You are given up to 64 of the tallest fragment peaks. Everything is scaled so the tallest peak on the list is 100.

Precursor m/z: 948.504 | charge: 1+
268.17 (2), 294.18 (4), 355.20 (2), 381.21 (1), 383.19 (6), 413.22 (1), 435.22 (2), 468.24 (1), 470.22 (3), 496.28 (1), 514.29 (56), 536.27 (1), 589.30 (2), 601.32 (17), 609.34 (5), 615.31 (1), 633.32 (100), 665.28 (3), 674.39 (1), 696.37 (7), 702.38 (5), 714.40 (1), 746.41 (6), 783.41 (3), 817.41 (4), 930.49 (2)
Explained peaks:
mz,ion
514.29,y5
601.32,y6
383.19,PGLD internal
702.38,b7
817.41,b8
268.17,PGL internal
589.30,b6
930.49,parent-H2O
435.22,b4
355.20,ISPG internal
714.40,y7
496.28,y5-H2O
674.39,a7
Possible sequences:
- YAISPGLDI (0.99)
PTMs: none; Matched intensity: 42%; Bonds covered: 6 of 8; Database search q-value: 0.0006; Taxon: Homo sapiens; Measured neutral mass: 947.497 Da; Order not fixed by the main ion series: Y1-A2, P5-G6

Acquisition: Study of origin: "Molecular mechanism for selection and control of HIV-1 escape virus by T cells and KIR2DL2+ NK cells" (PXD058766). Species listed for the study: Homo sapiens and Human immunodeficiency virus 1. Sample conditions: strain: CD4.221-C*12:02; material: B lymphoblastoid cells; treatment: HIV-1 NL4-3 PolV472A infection; genotype: virus Pol V472A mutant; time: 3 days post infection; extract: HLA class I peptides (W6/32 immunoprecipitation); fraction: odd fraction pool. Which protease was used? None; the peptides were measured undigested. The instrument used was Q Exactive HF.